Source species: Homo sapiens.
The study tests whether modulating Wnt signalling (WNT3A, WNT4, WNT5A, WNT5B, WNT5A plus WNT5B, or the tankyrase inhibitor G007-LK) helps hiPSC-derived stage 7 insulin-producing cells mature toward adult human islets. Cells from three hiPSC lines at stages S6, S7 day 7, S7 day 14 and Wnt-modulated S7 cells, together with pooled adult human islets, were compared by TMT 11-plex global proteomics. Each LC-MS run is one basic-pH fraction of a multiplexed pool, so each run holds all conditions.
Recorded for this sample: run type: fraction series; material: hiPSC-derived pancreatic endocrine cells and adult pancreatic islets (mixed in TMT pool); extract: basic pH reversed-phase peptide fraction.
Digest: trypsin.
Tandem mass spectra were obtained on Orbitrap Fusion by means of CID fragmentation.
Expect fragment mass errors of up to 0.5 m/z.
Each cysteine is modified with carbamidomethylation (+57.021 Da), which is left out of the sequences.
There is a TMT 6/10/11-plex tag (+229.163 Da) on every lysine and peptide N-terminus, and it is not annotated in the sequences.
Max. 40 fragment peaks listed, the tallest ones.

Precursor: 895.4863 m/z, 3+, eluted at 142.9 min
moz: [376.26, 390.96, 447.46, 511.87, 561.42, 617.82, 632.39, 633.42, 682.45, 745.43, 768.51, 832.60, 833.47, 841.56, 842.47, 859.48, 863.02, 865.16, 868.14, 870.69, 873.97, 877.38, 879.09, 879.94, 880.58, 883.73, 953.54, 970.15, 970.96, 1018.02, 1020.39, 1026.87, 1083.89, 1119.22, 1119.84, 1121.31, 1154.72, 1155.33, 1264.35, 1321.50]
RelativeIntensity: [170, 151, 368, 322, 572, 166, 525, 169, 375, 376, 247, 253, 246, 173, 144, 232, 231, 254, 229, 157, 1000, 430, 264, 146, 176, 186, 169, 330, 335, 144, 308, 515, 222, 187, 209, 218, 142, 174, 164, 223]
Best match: LGEHNIEVLEGNEQFINAAK at M+1
Match confidence: 70%
Runners-up: LGEHNIEVLEGN[Deamidated]EQFINAAK, probability 20%
Annotation, assuming the first: 376.26 y1, 632.39 y4, 745.43 y5, 1020.39 y7, 390.96 b5 2+, 511.87 b7 2+, 561.42 b8 2+, 617.82 b9 2+, 682.45 b10 2+, 832.60 b13 2+, 970.15 b15 2+, 1026.87 b16 2+, 1083.89 b17 2+, 1119.22 b18 2+, 1154.72 b19 2+, 447.46 y2 or b6 2+, 1018.02 b16-NH3 2+ or b16-H2O 2+, 633.42 y4 isotope